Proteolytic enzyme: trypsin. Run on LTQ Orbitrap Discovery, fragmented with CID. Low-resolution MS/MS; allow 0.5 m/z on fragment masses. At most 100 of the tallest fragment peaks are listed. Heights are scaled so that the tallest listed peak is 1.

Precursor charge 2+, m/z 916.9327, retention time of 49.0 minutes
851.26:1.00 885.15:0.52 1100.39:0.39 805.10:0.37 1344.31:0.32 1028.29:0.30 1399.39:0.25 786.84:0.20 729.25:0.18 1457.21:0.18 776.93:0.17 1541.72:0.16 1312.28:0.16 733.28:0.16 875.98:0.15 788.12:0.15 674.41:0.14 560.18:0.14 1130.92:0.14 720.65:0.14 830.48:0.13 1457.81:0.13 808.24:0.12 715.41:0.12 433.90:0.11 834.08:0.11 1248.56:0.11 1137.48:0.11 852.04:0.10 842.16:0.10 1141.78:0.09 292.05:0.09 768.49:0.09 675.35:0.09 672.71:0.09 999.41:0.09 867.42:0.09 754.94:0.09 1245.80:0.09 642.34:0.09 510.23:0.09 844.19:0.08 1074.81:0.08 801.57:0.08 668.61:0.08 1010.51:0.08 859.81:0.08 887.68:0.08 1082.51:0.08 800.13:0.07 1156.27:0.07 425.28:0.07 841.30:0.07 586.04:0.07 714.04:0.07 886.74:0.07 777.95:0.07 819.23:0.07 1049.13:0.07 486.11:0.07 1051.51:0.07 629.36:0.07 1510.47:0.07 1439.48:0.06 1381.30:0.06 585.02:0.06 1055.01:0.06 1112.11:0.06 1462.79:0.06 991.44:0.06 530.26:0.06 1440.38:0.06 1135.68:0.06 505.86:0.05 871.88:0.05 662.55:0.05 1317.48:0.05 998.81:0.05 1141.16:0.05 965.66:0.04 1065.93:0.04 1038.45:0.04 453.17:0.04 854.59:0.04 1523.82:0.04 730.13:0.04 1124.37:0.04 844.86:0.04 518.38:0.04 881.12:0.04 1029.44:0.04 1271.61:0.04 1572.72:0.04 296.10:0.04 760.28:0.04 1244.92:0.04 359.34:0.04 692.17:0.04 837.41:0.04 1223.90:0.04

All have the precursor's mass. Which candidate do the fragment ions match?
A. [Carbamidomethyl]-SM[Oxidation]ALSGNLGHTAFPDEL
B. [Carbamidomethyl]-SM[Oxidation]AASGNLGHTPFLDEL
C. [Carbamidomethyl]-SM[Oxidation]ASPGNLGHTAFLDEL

B, that is, [Carbamidomethyl]-SM[Oxidation]AASGNLGHTPFLDEL. The counts of b and y ions that match are 8 for A, 22 for B and 12 for C.

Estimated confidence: good, 85%
Peak identities:
mz,ion
292.05,b2+
433.90,b4+
486.11,y8++
672.71,b13++
692.17,b7+
729.25,b14++
733.28,y6+
788.12,b8-NH3+
805.10,b8+
834.08,y7+
844.19,b9-H2O+
851.26,b16++
999.41,b10+
1028.29,y9+
1029.44,y9+ isotope
1100.39,b11+
1312.28,y12+
1344.31,b13+
1399.39,y13+
1439.48,b14-H2O+
1457.21,b14+
1541.72,y15+